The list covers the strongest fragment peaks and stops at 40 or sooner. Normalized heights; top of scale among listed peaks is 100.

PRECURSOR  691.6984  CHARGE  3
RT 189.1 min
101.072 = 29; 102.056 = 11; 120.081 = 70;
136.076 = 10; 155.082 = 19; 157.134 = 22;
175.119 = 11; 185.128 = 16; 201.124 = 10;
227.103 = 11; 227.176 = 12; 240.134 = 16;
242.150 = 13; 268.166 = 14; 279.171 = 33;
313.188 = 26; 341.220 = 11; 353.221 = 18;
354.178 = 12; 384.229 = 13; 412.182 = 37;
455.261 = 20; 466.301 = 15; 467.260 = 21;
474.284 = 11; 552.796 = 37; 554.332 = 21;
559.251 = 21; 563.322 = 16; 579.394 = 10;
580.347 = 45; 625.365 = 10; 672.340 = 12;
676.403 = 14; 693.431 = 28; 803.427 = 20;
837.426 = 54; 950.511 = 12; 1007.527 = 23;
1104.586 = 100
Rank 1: ALQAAVASEQPGLFSEWLR [almost certain]
PTMs: none; Molecular formula: C94H145N25O28; Calculated monoisotopic mass: 2072.0691 Da; Error: +2.1 ppm; Share of listed intensity explained: 61%; Backbone bonds with an ion: 11 of 18; Precursor neutral mass: 2072.073 Da
What each peak is:
- 101.07: imm(Q)
- 102.06: imm(E)
- 120.08: imm(F)
- 155.08: internal PG
- 157.13: a2
- 175.12: y1
- 185.13: b2
- 242.15: internal LQ
- 268.17: internal PGL
- 313.19: b3
- 412.18: internal EQPG
- 455.26: b5
- 474.28: y3
- 552.80: y9^2+
- 554.33: b6
- 625.37: b7
- 837.43: y6
- 950.51: y7
- 1007.53: y8
- 1104.59: y9

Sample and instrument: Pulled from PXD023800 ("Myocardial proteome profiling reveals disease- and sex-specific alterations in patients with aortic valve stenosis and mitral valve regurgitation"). Sample: Homo sapiens. Sample details: run type: pooled QC; method: Q Exactive HF-X, label-free data-dependent acquisition, unfractionated. Proteins were proteolysed with trypsin. Fragmentation: HCD.